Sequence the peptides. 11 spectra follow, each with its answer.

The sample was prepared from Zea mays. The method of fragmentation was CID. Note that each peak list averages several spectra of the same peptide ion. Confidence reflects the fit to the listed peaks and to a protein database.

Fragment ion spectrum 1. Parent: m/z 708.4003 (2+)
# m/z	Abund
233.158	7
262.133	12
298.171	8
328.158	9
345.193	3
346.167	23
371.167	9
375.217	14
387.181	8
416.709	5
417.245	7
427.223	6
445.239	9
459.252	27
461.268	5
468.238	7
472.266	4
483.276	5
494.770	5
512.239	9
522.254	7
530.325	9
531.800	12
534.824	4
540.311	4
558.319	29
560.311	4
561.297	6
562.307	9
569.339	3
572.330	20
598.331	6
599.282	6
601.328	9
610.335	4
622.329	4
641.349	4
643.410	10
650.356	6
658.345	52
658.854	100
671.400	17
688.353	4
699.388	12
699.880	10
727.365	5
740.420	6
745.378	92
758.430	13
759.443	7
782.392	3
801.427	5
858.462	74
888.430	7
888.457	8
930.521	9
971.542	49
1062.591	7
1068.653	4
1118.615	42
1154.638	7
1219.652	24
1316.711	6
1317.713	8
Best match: VPTFLISPWIDK, 99%
Backbone bonds with an ion: 10 of 11
Peak annotations: 262.133 is y2, 375.217 is y3, 561.297 is y4, 658.345 is y5, 745.378 is y6, 858.462 is y7, 971.542 is y8, 1118.615 is y9, 1219.652 is y10, 610.335 is y10 2+, 1316.711 is y11, 658.854 is y11 2+, 298.171 is b3, 445.239 is b4, 558.319 is b5, 671.400 is b6, 758.430 is b7, 1154.638 is b10, 727.365 is y6-H2O, 601.328 is y10-H2O 2+, 427.223 is b4-H2O, 540.311 is b5-H2O, 740.420 is b7-H2O, 417.245 is a4, 530.325 is a5, 643.410 is a6, 699.388 is p-H2O 2+, 699.880 is p-NH3 2+, 328.158 is int(PTF-H2O), 346.167 is int(PTF), 371.167 is int(SPW), 459.252 is int(PTFL), 461.268 is int(FLIS), 512.239 is int(PWID), 572.330 is int(PTFLI), 759.443 is b7 isotope, 1317.713 is y11 isotope

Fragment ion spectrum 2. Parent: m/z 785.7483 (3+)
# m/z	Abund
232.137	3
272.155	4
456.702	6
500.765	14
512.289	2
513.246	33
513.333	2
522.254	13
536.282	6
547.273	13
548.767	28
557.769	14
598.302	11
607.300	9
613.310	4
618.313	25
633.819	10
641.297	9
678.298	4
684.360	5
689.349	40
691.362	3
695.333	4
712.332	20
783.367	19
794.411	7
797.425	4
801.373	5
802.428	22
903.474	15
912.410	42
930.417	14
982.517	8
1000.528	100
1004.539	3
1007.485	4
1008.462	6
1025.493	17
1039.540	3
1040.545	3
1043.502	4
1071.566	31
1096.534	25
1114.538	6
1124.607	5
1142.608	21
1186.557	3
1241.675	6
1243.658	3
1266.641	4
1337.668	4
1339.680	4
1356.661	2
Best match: W[Oxidation]TVQQAAELAVAAPTIAASLDGR, 85%; TW[Oxidation]VQQAAELAVAAPTIAASLDGR, 15%
The peaks leave doubt about the order of one residue pair.
Backbone bonds with an ion: 13 of 22
Peak annotations, assuming the first: 232.137 is y2, 547.273 is y5, 618.313 is y6, 689.349 is y7, 802.428 is y8, 903.474 is y9, 1000.528 is y10, 500.765 is y10 2+, 1071.566 is y11, 536.282 is y11 2+, 1142.608 is y12, 1241.675 is y13, 801.373 is b7, 930.417 is b8, 1043.502 is b9, 1114.538 is b10, 982.517 is y10-H2O, 513.246 is b4-H2O, 641.297 is b5-H2O, 712.332 is b6-H2O, 783.367 is b7-H2O, 912.410 is b8-H2O, 1025.493 is b9-H2O, 1096.534 is b10-H2O, 1266.641 is b12-H2O, 1337.668 is b13-H2O, 272.155 is int(ASL)

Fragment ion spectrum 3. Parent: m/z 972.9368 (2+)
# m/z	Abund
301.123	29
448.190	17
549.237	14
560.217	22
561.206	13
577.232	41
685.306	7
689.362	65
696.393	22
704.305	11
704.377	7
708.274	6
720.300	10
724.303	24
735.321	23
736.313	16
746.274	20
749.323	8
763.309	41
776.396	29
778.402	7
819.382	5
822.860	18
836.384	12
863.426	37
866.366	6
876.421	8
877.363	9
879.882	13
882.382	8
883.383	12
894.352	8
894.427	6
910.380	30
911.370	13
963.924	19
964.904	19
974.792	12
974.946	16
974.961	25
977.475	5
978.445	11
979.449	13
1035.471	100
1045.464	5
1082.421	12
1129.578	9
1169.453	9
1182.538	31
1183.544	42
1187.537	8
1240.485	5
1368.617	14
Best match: WNFEWFGDSSPGAFAAR, 99%
Backbone bonds with an ion: 10 of 16
Peak annotations: 689.362 is y7, 776.396 is y8, 863.426 is y9, 978.445 is y10, 1035.471 is y11, 1182.538 is y12, 1368.617 is y13, 749.323 is y14 2+, 822.860 is y15 2+, 879.882 is y16 2+, 301.123 is b2, 448.190 is b3, 577.232 is b4, 763.309 is b5, 910.380 is b6, 1082.421 is b8, 1169.453 is b9, 746.274 is b5-NH3, 549.237 is a4, 735.321 is a5, 882.382 is a6, 963.924 is p-H2O 2+, 736.313 is a5 isotope, 911.370 is b6 isotope, 979.449 is y10 isotope, 1183.544 is y12 isotope

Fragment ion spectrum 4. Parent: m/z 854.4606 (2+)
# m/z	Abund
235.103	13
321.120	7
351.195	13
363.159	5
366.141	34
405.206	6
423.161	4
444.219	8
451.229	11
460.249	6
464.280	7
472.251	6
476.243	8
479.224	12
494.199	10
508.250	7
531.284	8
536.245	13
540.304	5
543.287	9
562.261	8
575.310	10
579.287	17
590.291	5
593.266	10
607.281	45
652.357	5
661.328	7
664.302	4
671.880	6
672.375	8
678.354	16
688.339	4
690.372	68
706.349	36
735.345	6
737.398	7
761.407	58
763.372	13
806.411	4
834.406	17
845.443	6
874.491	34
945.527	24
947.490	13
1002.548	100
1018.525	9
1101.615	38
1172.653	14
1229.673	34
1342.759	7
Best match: YAMLGAVGAIAPEIFGK, 99%
Backbone bonds with an ion: 12 of 16
Peak annotations: 351.195 is y3, 464.280 is y4, 690.372 is y6, 761.407 is y7, 874.491 is y8, 945.527 is y9, 1002.548 is y10, 1101.615 is y11, 1172.653 is y12, 1229.673 is y13, 1342.759 is y14, 671.880 is y14 2+, 737.398 is y15 2+, 235.103 is b2, 366.141 is b3, 479.224 is b4, 536.245 is b5, 607.281 is b6, 706.349 is b7, 763.372 is b8, 834.406 is b9, 947.490 is b10, 1018.525 is b11, 575.310 is y5-H2O, 688.339 is b7-H2O, 451.229 is a4, 508.250 is a5, 579.287 is a6, 678.354 is a7, 806.411 is a9, 845.443 is p-H2O 2+, 672.375 is y14 2+ isotope

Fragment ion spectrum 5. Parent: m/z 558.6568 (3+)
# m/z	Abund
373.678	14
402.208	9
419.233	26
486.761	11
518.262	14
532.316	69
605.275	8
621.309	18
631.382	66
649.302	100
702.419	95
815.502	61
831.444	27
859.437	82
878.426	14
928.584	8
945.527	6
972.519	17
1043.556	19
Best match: YRPTMPILAVIFPR, 99%
Backbone bonds with an ion: 8 of 13
Peak annotations: 419.233 is y3, 532.316 is y4, 631.382 is y5, 702.419 is y6, 815.502 is y7, 928.584 is y8, 518.262 is b4, 649.302 is b5, 373.678 is b6 2+, 859.437 is b7, 972.519 is b8, 486.761 is b8 2+, 1043.556 is b9, 402.208 is y3-NH3, 621.309 is a5, 831.444 is a7

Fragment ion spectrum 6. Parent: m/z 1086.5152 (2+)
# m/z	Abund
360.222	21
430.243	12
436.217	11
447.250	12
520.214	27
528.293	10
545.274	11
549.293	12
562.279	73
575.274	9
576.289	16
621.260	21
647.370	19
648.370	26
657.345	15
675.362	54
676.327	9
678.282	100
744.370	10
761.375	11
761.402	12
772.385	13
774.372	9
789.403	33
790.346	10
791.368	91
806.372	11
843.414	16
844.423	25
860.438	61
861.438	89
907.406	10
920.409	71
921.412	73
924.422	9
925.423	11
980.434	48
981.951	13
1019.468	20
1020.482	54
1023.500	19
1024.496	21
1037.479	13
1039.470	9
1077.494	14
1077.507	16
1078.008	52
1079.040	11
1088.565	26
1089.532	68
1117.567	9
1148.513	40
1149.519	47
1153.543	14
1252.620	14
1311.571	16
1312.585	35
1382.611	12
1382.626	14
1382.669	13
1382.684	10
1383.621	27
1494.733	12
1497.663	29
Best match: VLFSDIN[Deamidated]AYEVELGTDEEK, 99%
Backbone bonds with an ion: 14 of 18
Peak annotations: 520.214 is y4, 621.260 is y5, 678.282 is y6, 791.368 is y7, 920.409 is y8, 1019.468 is y9, 1148.513 is y10, 1311.571 is y11, 1382.626 is y12, 1497.663 is y13, 980.434 is y17 2+, 360.222 is b3, 447.250 is b4, 562.279 is b5, 675.362 is b6, 861.438 is b8, 1024.496 is b9, 1153.543 is b10, 1252.620 is b11, 1494.733 is b13, 774.372 is y7-NH3, 657.345 is b6-H2O, 772.385 is b7-H2O, 843.414 is b8-H2O, 844.423 is b8-NH3, 647.370 is a6, 1077.507 is p-H2O 2+, 1078.008 is p-NH3 2+, 921.412 is y8 isotope, 1149.519 is y10 isotope

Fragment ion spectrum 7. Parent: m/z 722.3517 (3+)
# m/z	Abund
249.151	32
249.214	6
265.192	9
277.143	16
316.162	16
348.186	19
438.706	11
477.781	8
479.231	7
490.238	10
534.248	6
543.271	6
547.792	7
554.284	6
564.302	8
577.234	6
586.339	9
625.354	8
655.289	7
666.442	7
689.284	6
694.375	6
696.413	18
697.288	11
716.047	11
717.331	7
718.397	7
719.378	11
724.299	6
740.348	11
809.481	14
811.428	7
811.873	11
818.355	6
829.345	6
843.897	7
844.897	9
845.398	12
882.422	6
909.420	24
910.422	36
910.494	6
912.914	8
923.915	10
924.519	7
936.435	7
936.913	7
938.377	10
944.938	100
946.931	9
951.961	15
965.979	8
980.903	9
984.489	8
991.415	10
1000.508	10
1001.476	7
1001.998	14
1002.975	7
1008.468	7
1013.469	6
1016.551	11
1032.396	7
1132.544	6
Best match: YIAMMNLQETDERLFYK, 90%
Backbone bonds with an ion: 5 of 16
Peak annotations: 843.897 is y13 2+, 909.420 is y14 2+, 944.938 is y15 2+, 1001.476 is y16 2+, 348.186 is b3, 479.231 is b4, 724.299 is b6, 936.435 is y15-NH3 2+, 249.151 is a2, 316.162 is int(IAM)

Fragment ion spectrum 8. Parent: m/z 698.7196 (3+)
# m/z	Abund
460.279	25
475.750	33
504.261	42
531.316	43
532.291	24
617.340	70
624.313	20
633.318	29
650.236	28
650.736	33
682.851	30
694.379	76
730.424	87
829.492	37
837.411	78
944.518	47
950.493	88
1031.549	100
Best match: VLQSHSGQLLSDVILDEIK, 90%
Backbone bonds with an ion: 8 of 18
Peak annotations: 504.261 is y4, 617.340 is y5, 730.424 is y6, 829.492 is y7, 944.518 is y8, 1031.549 is y9, 837.411 is b8, 950.493 is b9, 475.750 is b9 2+, 532.291 is b10 2+, 633.318 is b12 2+, 682.851 is b13 2+, 624.313 is b12-H2O 2+

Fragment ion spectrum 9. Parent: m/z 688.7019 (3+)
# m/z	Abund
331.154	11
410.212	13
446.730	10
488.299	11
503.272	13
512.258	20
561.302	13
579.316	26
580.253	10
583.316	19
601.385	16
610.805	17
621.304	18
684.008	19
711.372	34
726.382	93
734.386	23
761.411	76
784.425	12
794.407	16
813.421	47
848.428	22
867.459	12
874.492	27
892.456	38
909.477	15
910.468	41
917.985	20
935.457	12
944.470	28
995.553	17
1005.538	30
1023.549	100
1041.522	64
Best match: VHLTQFPSLPPLFQQTPN, 90%
Backbone bonds with an ion: 7 of 17
Peak annotations: 331.154 is y3, 944.470 is y8, 1041.522 is y9, 579.316 is b5, 726.382 is b6, 910.468 is b8, 1023.549 is b9, 867.459 is b15 2+, 917.985 is b16 2+, 561.302 is b5-H2O, 892.456 is b8-H2O, 446.730 is b8-H2O 2+, 1005.538 is b9-H2O, 503.272 is b9-H2O 2+, 909.477 is b16-NH3 2+, 995.553 is a9, 583.316 is int(PPLFQ), 711.372 is int(PPLFQQ)

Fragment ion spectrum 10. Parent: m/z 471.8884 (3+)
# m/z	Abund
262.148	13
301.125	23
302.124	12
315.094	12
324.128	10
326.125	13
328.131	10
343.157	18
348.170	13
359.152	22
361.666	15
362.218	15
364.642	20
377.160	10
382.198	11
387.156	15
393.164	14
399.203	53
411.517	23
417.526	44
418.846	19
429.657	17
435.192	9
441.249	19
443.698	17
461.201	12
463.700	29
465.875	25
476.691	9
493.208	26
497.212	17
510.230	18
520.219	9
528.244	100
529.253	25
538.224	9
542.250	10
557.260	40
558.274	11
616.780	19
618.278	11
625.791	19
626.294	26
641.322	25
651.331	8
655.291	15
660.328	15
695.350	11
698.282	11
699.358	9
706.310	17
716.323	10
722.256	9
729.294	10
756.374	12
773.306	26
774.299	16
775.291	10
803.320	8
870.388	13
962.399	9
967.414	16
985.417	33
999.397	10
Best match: YHKDDNLEHSR, 99%
Backbone bonds with an ion: 8 of 10
Peak annotations: 262.148 is y2, 399.203 is y3, 528.244 is y4, 641.322 is y5, 870.388 is y7, 985.417 is y8, 493.208 is y8 2+, 557.260 is y9 2+, 625.791 is y10 2+, 417.526 is y10 3+, 301.125 is b2, 773.306 is b6, 387.156 is b6 2+, 443.698 is b7 2+, 510.230 is y4-H2O, 967.414 is y8-H2O, 616.780 is y10-H2O 2+, 435.192 is b7-NH3 2+, 465.875 is p-H2O 3+, 343.157 is int(DNL), 359.152 is int(KDD), 529.253 is y4 isotope, 626.294 is y10 2+ isotope, 774.299 is b6 isotope, 775.291 is b6 2nd isotope

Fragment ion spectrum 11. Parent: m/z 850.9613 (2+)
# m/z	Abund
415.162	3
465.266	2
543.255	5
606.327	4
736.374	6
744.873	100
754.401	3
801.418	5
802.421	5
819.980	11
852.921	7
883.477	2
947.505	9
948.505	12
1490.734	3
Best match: VIPGSGDKPMIGVQFR, 90%
Backbone bonds with an ion: 4 of 15
Peak annotations: 606.327 is y5, 947.505 is y8, 744.873 is y14 2+, 801.418 is y15 2+, 754.401 is b8